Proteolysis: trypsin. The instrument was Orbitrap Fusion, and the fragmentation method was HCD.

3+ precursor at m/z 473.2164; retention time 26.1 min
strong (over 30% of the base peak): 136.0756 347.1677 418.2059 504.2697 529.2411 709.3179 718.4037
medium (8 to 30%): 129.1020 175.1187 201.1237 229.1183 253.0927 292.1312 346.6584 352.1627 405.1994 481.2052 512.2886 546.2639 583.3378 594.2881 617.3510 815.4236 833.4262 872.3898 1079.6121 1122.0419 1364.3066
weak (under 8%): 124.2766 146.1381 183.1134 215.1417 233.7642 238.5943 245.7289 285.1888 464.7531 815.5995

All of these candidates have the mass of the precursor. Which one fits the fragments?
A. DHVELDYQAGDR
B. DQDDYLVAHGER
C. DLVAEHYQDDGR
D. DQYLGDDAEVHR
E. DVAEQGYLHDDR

Choose A, DHVELDYQAGDR. Matched b and y ions by option: 10 for A, 2 for B, 3 for C, 1 for D and 1 for E.

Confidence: secure, 99%
Matched peaks: 136.0756 immonium Y, 175.1187 y1, 201.1237 internal-VE-28, 229.1183 internal-VE, 253.0927 b2, 292.1312 internal-YQ, 346.6584 y6-17^2, 347.1677 y3, 352.1627 b3, 418.2059 y4, 481.2052 b4, 529.2411 y5-17, 546.2639 y5, 594.2881 b5, 709.3179 b6, 872.3898 b7